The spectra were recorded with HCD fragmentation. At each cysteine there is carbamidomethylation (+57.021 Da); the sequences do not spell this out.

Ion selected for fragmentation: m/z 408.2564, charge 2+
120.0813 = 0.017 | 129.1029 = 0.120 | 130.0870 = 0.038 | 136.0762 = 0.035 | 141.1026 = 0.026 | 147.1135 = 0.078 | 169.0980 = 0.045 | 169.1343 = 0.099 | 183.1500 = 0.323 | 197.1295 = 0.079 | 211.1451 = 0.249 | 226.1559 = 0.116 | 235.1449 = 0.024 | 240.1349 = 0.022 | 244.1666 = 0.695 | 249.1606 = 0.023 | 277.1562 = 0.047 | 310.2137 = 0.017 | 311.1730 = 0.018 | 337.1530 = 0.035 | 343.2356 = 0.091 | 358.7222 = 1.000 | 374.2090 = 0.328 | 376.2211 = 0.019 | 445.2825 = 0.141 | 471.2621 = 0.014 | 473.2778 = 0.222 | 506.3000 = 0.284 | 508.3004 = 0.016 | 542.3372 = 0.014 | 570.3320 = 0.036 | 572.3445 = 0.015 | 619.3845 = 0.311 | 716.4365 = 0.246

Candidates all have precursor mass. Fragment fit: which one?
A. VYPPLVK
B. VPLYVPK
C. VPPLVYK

The answer is VPLYVPK, option B. Matched b and y fragment ions: 4 for A, 11 for B and 5 for C.

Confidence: very high, 99%
Identified fragments: y_1-H2O at 129.1029 | y_1-NH3 at 130.0870 | imm Y at 136.0762 | y_1 at 147.1135 | a_2 at 169.1343 | internal-PL-CO at 183.1500 | b_2 at 197.1295 | internal-PL at 211.1451 | y_2-H2O at 226.1559 | y_2 at 244.1666 | internal-LY-CO at 249.1606 | internal-LY at 277.1562 | b_3 at 310.2137 | y_3 at 343.2356 | y_6(2+) at 358.7222 | internal-PLY at 374.2090 | a_4 at 445.2825 | b_4 at 473.2778 | y_4 at 506.3000 | internal-PLYVP at 570.3320 | b_5 at 572.3445 | y_5 at 619.3845 | y_6 at 716.4365